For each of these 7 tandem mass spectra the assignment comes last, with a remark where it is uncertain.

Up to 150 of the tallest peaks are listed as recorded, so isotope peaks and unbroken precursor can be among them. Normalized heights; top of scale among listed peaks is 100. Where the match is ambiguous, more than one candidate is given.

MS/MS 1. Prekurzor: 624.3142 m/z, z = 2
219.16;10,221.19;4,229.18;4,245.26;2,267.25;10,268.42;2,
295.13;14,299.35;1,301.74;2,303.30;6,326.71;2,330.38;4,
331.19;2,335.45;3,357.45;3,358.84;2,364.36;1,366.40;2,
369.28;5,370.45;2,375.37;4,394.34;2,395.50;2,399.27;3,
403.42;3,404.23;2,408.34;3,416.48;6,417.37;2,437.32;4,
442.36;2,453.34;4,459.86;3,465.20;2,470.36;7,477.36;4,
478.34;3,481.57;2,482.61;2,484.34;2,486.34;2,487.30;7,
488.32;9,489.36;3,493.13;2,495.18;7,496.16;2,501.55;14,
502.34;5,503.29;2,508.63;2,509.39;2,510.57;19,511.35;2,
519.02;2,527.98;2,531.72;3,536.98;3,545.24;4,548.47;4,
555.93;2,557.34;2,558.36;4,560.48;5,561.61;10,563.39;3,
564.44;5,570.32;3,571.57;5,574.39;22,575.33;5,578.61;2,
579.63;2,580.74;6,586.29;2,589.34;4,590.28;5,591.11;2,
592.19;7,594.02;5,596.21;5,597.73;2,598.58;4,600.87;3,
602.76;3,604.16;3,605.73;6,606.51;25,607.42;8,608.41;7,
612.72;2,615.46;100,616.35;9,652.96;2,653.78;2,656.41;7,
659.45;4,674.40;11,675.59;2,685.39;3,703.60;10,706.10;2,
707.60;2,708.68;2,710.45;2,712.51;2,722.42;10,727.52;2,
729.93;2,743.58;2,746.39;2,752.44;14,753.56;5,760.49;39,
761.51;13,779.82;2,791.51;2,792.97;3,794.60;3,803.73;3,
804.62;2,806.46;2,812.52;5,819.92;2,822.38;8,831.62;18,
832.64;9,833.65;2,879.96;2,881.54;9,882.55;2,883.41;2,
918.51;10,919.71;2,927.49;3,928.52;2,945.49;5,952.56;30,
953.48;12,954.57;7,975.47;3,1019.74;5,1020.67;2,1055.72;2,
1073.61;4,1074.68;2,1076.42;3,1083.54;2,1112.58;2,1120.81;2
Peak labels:
229.18: b2
303.30: y2
487.30: y4
488.32: b5
489.36: b5 iso1
501.55: y10-H2O++
510.57: y10++
545.24: b6
574.39: y5
575.33: y5 iso1
615.46: precursor-H2O++
656.41: b7-H2O
674.40: b7
675.59: b7 iso1
703.60: y6
760.49: y7
831.62: y8
832.64: y8 iso1
918.51: y9
927.49: b10-H2O
928.52: b10-H2O iso1
945.49: b10
1073.61: b11
1074.68: b11 iso1
Proposed sequence: LDTSAGESAIQR, probability 0.99

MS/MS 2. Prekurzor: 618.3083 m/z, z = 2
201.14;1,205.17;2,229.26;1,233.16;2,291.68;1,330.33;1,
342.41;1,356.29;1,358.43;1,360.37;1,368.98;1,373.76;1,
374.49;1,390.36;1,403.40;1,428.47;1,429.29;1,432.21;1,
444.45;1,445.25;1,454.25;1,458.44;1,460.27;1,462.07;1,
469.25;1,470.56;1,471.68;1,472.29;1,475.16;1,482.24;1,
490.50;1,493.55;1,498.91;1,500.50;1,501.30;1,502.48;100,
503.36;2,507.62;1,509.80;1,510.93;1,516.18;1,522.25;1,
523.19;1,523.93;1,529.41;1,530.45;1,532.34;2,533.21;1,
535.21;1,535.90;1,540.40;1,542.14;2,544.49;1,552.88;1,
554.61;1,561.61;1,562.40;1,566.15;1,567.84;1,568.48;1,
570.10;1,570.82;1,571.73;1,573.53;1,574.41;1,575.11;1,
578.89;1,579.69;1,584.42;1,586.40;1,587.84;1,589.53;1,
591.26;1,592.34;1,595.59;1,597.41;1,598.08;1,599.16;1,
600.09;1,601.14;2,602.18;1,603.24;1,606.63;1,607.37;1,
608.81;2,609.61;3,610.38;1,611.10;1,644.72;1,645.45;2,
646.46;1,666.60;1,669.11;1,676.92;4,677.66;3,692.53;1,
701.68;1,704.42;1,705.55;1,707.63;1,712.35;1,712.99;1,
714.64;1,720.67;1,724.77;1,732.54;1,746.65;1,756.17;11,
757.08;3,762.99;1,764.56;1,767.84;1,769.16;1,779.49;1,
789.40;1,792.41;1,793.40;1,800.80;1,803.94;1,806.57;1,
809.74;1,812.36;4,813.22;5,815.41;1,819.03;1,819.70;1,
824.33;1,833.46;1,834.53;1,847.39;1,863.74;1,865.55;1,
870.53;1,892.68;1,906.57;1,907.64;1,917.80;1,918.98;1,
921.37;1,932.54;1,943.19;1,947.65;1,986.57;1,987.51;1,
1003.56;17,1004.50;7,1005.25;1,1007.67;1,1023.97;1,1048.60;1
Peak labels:
233.16: b2
502.48: y8++
1003.56: y8
1004.50: y8 iso1
Proposed sequence: TMPNFIEVER, probability 0.90

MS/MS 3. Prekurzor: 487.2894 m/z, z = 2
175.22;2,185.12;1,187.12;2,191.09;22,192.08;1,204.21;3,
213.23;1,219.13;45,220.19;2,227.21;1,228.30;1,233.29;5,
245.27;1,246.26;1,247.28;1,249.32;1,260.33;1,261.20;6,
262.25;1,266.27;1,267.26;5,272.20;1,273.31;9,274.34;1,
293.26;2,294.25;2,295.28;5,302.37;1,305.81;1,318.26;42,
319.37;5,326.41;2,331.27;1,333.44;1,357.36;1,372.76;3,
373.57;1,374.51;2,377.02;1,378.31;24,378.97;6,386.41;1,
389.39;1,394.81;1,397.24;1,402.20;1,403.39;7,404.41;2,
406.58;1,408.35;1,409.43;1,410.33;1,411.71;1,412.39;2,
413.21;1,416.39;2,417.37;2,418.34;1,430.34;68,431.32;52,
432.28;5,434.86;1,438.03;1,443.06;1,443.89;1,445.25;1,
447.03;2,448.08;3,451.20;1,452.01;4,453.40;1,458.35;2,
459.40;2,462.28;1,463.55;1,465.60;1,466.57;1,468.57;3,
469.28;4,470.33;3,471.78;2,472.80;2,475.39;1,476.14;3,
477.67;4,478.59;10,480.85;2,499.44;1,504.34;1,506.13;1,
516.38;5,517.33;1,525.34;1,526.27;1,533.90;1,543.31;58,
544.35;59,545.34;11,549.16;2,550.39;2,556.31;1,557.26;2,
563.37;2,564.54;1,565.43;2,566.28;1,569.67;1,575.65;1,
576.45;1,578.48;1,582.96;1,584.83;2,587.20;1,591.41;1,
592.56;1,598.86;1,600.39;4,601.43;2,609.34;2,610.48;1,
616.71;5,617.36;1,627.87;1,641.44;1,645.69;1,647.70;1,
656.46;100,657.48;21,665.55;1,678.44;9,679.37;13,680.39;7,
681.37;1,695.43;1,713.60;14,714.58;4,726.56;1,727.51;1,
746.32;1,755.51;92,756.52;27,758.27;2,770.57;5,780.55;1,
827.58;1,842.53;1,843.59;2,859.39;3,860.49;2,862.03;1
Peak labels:
191.09: a2
204.21: y2
219.13: b2
318.26: b3
378.31: y7++
430.34: y4
478.59: precursor-H2O++
516.38: a5
543.31: y5
544.35: b5
545.34: b5 iso1
656.46: y6
657.48: y6 iso1
755.51: y7
756.52: y7 iso1
770.57: b7
Proposed sequence: AFVLIPEGK, probability 0.99

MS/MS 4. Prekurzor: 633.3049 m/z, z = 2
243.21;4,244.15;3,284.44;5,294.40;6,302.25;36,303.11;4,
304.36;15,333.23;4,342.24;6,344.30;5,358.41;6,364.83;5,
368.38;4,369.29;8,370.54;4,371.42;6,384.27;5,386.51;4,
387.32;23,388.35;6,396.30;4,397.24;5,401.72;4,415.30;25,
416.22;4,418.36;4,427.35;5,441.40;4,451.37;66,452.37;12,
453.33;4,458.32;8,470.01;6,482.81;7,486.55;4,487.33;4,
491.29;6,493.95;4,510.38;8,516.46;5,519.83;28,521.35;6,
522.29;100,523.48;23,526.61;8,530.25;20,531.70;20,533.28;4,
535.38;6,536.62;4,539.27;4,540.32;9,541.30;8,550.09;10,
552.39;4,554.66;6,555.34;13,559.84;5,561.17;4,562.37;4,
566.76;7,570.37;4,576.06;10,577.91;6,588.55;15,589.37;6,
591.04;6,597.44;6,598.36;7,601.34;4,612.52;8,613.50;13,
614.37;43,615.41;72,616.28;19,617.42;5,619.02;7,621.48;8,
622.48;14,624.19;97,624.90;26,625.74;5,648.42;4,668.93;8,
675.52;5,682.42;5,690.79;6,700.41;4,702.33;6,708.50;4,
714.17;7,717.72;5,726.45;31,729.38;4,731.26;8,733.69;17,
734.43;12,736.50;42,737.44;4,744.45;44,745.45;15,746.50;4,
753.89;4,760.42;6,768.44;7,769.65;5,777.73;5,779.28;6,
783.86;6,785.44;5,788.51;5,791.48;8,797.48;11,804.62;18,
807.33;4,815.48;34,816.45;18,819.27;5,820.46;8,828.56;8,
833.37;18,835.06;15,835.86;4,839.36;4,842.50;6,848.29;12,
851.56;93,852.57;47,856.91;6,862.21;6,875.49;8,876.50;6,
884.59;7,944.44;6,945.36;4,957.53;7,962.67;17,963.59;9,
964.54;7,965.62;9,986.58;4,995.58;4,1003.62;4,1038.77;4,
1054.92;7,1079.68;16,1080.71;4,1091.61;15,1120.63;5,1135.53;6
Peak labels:
302.25: b3
304.36: y2
387.32: a4
397.24: b4-H2O
415.30: b4
416.22: b4 iso1
451.37: y3
452.37: y3 iso1
522.29: y4
523.48: y4 iso1
530.25: b5
540.32: y9++
624.19: precursor-H2O++
726.45: b7-H2O
736.50: y6
737.44: y6 iso1
744.45: b7
745.45: b7 iso1
797.48: b8-H2O
815.48: b8
816.45: b8 iso1
851.56: y7
852.57: y7 iso1
962.67: b9
963.59: b9 iso1
1079.68: y9
1080.71: y9 iso1
1091.61: b10
Proposed sequence: ADDIDTLAFER, probability 0.99

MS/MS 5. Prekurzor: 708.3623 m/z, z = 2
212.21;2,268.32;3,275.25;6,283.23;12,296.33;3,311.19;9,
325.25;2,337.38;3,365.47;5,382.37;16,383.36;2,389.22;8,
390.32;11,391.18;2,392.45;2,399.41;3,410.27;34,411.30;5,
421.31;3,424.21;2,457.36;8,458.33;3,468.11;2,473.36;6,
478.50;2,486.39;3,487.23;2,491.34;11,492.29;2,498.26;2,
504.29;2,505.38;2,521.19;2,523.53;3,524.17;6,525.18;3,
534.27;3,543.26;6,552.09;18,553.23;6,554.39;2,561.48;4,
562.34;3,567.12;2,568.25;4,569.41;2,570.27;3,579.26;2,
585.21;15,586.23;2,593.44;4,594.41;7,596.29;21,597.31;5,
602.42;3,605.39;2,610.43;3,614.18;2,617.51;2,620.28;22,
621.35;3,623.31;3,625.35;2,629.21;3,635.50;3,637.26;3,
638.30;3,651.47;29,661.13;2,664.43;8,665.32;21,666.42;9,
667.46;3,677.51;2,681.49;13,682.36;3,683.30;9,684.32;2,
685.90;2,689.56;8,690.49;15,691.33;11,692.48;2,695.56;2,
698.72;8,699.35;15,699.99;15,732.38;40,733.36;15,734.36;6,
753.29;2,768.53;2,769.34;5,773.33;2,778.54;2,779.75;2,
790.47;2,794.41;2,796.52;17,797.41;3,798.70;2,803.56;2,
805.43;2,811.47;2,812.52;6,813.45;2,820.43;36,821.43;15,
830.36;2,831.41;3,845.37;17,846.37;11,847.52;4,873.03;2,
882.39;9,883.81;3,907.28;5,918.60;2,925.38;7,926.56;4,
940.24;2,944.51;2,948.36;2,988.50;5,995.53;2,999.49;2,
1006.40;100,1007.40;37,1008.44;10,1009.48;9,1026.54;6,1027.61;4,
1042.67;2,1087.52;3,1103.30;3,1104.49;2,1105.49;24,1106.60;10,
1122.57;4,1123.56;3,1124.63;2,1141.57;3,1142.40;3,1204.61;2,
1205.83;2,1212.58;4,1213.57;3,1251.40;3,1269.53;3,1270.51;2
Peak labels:
275.25: y3
283.23: a4
311.19: b4
382.37: a5
390.32: y4
391.18: y4 iso1
410.27: b5
411.30: b5 iso1
491.34: y5
492.29: y5 iso1
596.29: b6
597.31: b6 iso1
620.28: y6
621.35: y6 iso1
651.47: y12++
699.35: precursor-H2O++
778.54: b8-H2O
796.52: b8
797.41: b8 iso1
820.43: y8
821.43: y8 iso1
925.38: b9
926.56: b9 iso1
988.50: y9-H2O
1006.40: y9
1007.40: y9 iso1
1026.54: b10
1027.61: b10 iso1
1087.52: y10-H2O
1105.49: y10
1106.60: y10 iso1
1141.57: b11
1204.61: y11
1212.58: b12
1213.57: b12 iso1
1269.53: b13
1270.51: b13 iso1
Proposed sequence: GGPVVWLSETDAGK, probability 0.65 or GGPVVWSLETDAGK, probability 0.35
The peaks leave doubt about the order of one residue pair.

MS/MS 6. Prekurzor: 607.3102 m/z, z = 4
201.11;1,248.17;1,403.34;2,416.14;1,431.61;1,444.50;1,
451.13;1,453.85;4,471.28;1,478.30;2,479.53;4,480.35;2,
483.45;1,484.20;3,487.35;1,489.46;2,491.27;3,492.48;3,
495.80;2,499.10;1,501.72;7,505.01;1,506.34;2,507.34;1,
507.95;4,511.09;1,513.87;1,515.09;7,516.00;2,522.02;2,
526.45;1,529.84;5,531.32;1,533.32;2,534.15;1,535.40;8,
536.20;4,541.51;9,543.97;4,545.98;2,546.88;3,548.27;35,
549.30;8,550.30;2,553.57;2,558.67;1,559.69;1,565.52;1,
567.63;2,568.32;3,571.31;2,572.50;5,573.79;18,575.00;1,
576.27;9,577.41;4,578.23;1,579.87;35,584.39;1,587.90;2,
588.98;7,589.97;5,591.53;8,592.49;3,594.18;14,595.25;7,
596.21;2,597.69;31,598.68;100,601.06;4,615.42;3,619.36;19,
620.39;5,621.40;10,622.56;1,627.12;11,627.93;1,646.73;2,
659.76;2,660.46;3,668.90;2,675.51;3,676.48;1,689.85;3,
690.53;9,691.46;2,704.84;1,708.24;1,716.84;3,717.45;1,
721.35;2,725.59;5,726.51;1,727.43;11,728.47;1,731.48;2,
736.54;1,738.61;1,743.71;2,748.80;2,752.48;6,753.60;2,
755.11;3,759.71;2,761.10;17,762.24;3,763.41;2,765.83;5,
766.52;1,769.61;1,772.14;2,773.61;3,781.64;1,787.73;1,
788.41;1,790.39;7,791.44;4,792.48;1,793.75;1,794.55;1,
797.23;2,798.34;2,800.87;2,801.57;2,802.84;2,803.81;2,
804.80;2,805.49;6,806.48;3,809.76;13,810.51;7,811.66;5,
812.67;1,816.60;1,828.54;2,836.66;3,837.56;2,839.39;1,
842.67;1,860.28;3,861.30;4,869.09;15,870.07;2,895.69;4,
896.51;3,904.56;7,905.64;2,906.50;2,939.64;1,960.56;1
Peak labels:
491.27: y4
541.51: b15+++
548.27: y5
549.30: y5 iso1
579.87: b16+++
619.36: y6
620.39: y6 iso1
627.12: b18+++
690.53: y7
691.46: y7 iso1
727.43: b21+++ or y21-H2O+++
805.49: y8
806.48: y8 iso1
869.09: b16++
Proposed sequence: QTIAHNDDKVTIIATDAAGNETK, probability 0.99

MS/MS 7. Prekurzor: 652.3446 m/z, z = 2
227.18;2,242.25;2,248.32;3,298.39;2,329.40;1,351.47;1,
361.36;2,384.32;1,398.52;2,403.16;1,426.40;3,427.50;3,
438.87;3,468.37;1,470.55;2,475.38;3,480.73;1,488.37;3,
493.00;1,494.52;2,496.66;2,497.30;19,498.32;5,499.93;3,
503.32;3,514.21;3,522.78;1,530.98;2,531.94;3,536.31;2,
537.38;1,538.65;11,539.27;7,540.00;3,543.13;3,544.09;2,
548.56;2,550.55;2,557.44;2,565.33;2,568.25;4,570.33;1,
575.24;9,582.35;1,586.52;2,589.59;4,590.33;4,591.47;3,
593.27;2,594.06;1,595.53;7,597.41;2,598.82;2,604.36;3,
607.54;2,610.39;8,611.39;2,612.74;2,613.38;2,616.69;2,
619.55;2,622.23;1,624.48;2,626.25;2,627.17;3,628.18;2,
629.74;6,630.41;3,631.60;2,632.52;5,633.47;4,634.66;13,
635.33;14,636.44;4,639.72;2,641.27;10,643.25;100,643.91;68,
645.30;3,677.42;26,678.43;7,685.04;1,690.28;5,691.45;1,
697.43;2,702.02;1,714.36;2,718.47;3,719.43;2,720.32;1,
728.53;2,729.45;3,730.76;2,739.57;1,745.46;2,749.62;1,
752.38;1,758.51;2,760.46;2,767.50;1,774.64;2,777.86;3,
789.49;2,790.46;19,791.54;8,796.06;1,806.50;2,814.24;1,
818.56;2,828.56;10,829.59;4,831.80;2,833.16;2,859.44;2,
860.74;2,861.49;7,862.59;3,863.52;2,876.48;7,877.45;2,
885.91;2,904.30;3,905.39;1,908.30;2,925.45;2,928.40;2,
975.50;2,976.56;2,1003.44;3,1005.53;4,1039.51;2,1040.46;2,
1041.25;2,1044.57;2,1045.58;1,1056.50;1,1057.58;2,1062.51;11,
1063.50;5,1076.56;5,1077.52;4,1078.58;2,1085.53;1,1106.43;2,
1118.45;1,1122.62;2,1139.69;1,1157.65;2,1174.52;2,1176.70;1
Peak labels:
242.25: b2
248.32: y2
475.38: y4
497.30: b5-NH3
498.32: b5-NH3 iso1
514.21: b5
590.33: y5
610.39: b6-NH3
611.39: b6-NH3 iso1
643.25: precursor-H2O++
677.42: y6
678.43: y6 iso1
790.46: y7
791.54: y7 iso1
861.49: y8
862.59: y8 iso1
975.50: y9
976.56: y9 iso1
1044.57: y10-H2O
1045.58: y10-H2O iso1
1062.51: y10
1063.50: y10 iso1
Proposed sequence: QLSNALSDNLTK, probability 0.99

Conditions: The study covers Bathymodiolus thermophilus and Bathymodiolus azoricus. Protein cleavage by trypsin. Expect fragment mass errors of up to 0.5 m/z.